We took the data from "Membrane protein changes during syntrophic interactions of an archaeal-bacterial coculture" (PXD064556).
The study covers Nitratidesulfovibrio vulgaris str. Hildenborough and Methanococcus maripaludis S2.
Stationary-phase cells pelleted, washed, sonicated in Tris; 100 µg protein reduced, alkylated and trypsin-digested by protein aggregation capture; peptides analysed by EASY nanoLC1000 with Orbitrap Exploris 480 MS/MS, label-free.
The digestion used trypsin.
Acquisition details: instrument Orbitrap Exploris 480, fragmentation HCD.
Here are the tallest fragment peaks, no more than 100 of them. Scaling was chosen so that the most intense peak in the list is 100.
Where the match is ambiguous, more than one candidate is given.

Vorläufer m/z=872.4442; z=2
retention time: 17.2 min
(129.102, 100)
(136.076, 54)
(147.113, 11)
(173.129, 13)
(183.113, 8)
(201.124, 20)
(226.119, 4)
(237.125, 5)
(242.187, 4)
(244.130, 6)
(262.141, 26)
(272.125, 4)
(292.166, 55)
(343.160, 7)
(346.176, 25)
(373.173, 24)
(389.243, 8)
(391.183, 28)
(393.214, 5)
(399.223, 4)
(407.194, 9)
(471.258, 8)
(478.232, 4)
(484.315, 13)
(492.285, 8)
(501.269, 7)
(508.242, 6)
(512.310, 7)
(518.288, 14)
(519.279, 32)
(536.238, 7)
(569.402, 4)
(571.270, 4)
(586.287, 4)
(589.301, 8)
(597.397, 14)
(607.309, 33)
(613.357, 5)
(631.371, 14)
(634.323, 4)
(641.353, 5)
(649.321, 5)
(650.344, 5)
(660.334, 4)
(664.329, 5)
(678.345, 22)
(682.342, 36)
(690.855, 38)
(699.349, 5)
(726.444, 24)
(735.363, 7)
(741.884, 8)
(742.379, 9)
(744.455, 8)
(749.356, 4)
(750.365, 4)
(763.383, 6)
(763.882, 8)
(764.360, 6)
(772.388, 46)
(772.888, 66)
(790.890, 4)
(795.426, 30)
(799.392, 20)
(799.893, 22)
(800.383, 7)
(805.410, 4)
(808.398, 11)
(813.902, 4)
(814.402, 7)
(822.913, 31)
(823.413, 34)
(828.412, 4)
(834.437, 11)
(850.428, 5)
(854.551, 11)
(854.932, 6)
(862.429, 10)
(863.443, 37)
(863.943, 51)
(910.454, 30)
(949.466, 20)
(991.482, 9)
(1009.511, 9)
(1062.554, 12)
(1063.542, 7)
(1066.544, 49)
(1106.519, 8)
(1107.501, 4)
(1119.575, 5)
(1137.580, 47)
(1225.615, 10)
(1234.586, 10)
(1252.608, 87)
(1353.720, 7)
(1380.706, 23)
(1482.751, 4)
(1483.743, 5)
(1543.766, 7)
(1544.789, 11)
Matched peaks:
m/z 147.113: y1 +K
m/z 262.141: y2 +D
m/z 391.183: y3 +E
m/z 519.279: y4 +K
m/z 682.342: y5 +Y
m/z 795.426: y6 +I
m/z 910.454: y7 +D
m/z 1066.544: y9 +GV
m/z 1137.580: y10 +A
m/z 1252.608: y11 +D
m/z 1380.706: y12 +K
m/z 690.855: y12^2+
m/z 1543.766: y13 +Y
m/z 772.388: y13^2+
m/z 822.913: y14^2+ +T
m/z 201.124: b2 +VT
m/z 492.285: b4 +YK
m/z 607.309: b5 +D
m/z 678.345: b6 +A
m/z 735.363: b7 +G
m/z 834.437: b8 +V
m/z 949.466: b9 +D
m/z 1062.554: b10 +I
m/z 1225.615: b11 +Y
m/z 1353.720: b12 +K
m/z 1482.751: b13 +E
m/z 741.884: b13^2+
m/z 799.392: b14^2+ +D
m/z 129.102: y1-H2O
m/z 244.130: y2-H2O
m/z 373.173: y3-H2O
m/z 501.269: y4-H2O
m/z 664.329: y5-H2O
m/z 1119.575: y10-H2O
m/z 763.383: y13-H2O^2+
m/z 813.902: y14-H2O^2+
m/z 814.402: y14-NH3^2+
m/z 183.113: b2-H2O
m/z 346.176: b3-H2O
m/z 589.301: b5-H2O
m/z 660.334: b6-H2O
m/z 173.129: a2
m/z 863.443: p-H2O^2+
m/z 272.125: internal GVD
m/z 292.166: internal YK
m/z 343.160: internal DAGV
m/z 393.214: internal TYK
m/z 407.194: internal YKD
m/z 478.232: internal YKDA
m/z 508.242: internal TYKD
m/z 536.238: internal YKED
m/z 136.076: Imm-Y
m/z 742.379: b13^2+ M+1
m/z 763.882: y13-H2O^2+ M+1
m/z 772.888: y13^2+ M+1
m/z 799.893: b14^2+ M+1
m/z 823.413: y14^2+ M+1
m/z 863.943: p-H2O^2+ M+1
m/z 1483.743: b13 M+1
Peptide: VTYKDAGVDIYKEDK
Confidence: very high, 99%
Theoretical neutral mass: 1742.8727 Da | Precursor mass error: +0.7 ppm | Explained intensity: 81% | Bond coverage: 14 of 14 | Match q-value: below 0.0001 | From protein: Phosphoribosylformylglycinamidine cyclo-ligase (purM, Q6LXU3) | Protein positions: 2-16 | Neutral mass: 1742.874 Da